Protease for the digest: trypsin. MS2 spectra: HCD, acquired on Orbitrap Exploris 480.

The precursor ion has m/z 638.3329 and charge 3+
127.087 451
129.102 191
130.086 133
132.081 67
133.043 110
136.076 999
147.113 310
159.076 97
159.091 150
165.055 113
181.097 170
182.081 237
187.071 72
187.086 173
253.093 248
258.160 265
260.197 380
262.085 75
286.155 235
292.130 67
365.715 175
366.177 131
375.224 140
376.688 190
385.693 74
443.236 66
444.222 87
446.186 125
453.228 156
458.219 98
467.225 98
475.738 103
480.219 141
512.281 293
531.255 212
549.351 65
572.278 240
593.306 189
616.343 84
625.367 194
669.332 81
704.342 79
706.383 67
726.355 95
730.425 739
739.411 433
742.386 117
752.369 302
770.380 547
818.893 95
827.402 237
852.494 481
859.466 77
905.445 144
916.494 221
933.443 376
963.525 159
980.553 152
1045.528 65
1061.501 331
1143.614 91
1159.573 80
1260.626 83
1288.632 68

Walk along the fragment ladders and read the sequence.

Neutral mass 1911.977 Da (precursor m/z 638.3329, 3+).

With water plus a proton (19.018) as the starting point, the y ladder from the C-terminus reads:
y1 147.113: +128.095 = K
y2 260.197: +113.084 = L/I
y3 375.224: +115.027 = D
y4 512.281: +137.057 = H
y5 625.367: +113.086 = L/I
y6 739.411: +114.044 = N
y7 852.494: +113.083 = L/I
y8 980.553: +128.059 = Q
y9 1143.614: +163.061 = Y
Gap from the last y ion to MH+: 769.37 = a gap (residues unknown)

b fragments, read from the N-terminus, starting with one proton (1.007):
b2 159.076: +158.069 = perhaps A + S, or G + T (order unknown)
b4 443.236: +284.160 = perhaps Q + R (order unknown)
b5 572.278: +129.042 = E
b6 669.332: +97.054 = P
b7 770.380: +101.048 = T
b8 933.443: +163.063 = Y
b9 1061.501: +128.058 = Q
b11 1288.632: +227.131 = perhaps A + R, or L/I + N, or Q + V (order unknown)

These singly charged ions give only part of the sequence: (158.069 Da)(284.160 Da)EPTYQLNLHDLK. Leu and Ile weigh the same, so both are written L.

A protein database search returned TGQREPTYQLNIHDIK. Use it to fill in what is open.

158.069 = TG (calculated 158.069)
284.160 = QR (calculated 284.160)
The whole peptide comes to 1911.980 Da, against 1911.977 measured.

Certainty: 99%
Interpreted peaks: 136.076 (immonium Y) | 770.380 (b7) | 852.494 (y7) | 739.411 (y6) | 260.197 (y2) | 933.443 (b8) | 1061.501 (b9) | 147.113 (y1) | 752.369 (b7-H2O) | 512.281 (y4) | 253.093 (internal HD) | 572.278 (b5) | 827.402 (b14++) | 531.255 (b9++) | 625.367 (y5) | 129.102 (y1-H2O) | 376.688 (b7-H2O++) | 963.525 (y8-NH3) | 980.553 (y8) | 905.445 (a8) | 480.219 (internal NIHD) | 375.224 (y3) | 130.086 (y1-NH3) | 366.177 (internal IHD) | 742.386 (a7) | 458.219 (b8-H2O++) | 467.225 (b8++) | 159.076 (b2) | 818.893 (b14-NH3++) | 1143.614 (y9) | 1260.626 (a11) | 669.332 (b6) | 385.693 (b7++) | 1288.632 (b11) | 292.130 (internal YQ) | 443.236 (b4)